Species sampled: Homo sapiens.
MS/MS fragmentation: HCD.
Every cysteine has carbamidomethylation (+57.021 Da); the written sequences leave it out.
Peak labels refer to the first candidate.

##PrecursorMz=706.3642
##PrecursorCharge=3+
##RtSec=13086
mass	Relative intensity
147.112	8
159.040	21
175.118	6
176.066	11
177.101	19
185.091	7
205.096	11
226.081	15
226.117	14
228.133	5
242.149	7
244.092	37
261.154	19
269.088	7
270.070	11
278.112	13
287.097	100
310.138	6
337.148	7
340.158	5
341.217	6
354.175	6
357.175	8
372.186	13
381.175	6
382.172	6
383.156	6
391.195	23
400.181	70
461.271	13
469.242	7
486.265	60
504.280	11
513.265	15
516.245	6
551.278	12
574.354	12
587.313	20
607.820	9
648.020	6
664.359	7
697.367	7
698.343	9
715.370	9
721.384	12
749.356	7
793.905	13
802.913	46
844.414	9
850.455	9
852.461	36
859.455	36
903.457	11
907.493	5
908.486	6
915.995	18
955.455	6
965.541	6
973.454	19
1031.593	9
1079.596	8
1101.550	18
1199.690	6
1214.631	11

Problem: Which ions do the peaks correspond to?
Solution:
* 147.11 = y1 +K
* 261.15 = y2 +N
* 486.27 = y4 +PQ
* 587.31 = y5 +T
* 715.37 = y6 +Q
* 844.41 = y7 +E
* 973.45 = y8 +E
* 1101.55 = y9 +K
* 551.28 = y9++
* 1214.63 = y10 +L
* 607.82 = y10++
* 664.36 = y11++ +L
* 721.38 = y12++ +N
* 802.91 = y13++ +Y
* 859.46 = y14++ +I
* 916.00 = y15++ +L
* 159.04 = b1 +(+43.01)-D
* 287.10 = b2 +Q
* 400.18 = b3 +L
* 513.27 = b4 +I
* 903.46 = b7 +YNL
* 469.24 = y4-NH3
* 698.34 = y6-NH3
* 793.91 = y13-H2O++
* 850.46 = y14-H2O++
* 907.49 = y15-NH3++
* 269.09 = b2-H2O
* 270.07 = b2-NH3
* 382.17 = b3-H2O
* 383.16 = b3-NH3
* 372.19 = a3
* 226.12 = int. PQ
* 228.13 = int. NL
* 242.15 = int. QL
* 278.11 = int. YN
* 340.16 = int. PQN
* 341.22 = int. NLL
* 391.20 = int. IYN
* 504.28 = int. LIYN

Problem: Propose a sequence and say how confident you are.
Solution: (+43.01)-DQLIYNLLKEEQTPQNK
P(correct): 99%
Alternative assignments: none

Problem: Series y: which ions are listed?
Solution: y1, y2, y4, y5, y6, y7, y8, y9, y10, y11, y12, y13, y14 and y15.

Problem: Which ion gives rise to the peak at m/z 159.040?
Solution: m/z 159.040 corresponds to b1, i.e. the first residue (D), charge 1+.